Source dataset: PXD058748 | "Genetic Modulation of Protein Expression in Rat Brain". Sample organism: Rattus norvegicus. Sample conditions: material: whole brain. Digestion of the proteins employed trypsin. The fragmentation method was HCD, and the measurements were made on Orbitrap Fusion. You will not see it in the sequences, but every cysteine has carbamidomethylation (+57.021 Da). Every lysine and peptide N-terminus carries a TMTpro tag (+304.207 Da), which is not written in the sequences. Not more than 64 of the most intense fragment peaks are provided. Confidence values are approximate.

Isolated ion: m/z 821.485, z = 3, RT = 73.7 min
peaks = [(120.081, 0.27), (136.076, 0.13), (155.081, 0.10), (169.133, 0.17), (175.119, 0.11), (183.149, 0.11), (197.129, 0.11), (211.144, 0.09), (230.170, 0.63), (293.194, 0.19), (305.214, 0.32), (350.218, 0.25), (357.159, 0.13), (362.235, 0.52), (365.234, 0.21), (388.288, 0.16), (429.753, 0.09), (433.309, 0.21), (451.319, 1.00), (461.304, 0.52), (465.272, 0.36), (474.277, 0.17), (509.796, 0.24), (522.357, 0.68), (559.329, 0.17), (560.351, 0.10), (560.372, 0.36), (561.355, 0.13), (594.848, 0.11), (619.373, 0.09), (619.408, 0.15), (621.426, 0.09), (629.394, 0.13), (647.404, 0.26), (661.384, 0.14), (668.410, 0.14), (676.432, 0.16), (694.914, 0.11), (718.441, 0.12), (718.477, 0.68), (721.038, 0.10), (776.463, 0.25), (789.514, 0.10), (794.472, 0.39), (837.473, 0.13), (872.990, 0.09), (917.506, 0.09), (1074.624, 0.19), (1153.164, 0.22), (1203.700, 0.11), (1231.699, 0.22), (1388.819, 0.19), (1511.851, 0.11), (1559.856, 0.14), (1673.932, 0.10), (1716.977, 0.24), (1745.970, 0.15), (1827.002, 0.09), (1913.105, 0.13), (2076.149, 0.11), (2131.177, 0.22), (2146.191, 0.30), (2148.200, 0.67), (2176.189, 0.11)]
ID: GVVSFPIRVEPGMAPVAK [0.99]
Modified residues: only the fixed ones; Molecular formula: C101[13C]14H190N24[15N]4O28S; Matched intensity: 53%; Measured neutral mass: 2461.433 Da; Order not shown by the fragments: P6-E10, P11-M13
Fragment annotation: 120.081 [imm F], 155.081 [int PG], 169.133 [int PV-28], 183.149 [int PI-28], 197.129 [int PV], 211.144 [int PI], 305.214 [intact tag], 357.159 [int PGMA], 362.235 [b1], 433.309 [a2], 451.319 [y1], 461.304 [b2], 522.357 [y2], 560.372 [b3], 619.408 [a4], 621.426 [y3], 629.394 [b4-18], 647.404 [b4], 694.914 [b10^2], 718.477 [y4], 776.463 [b5-18], 789.514 [y5], 794.472 [b5], 837.473 [b13^2], 872.990 [b14^2], 1074.624 [y8], 1388.819 [b10], 1673.932 [b13]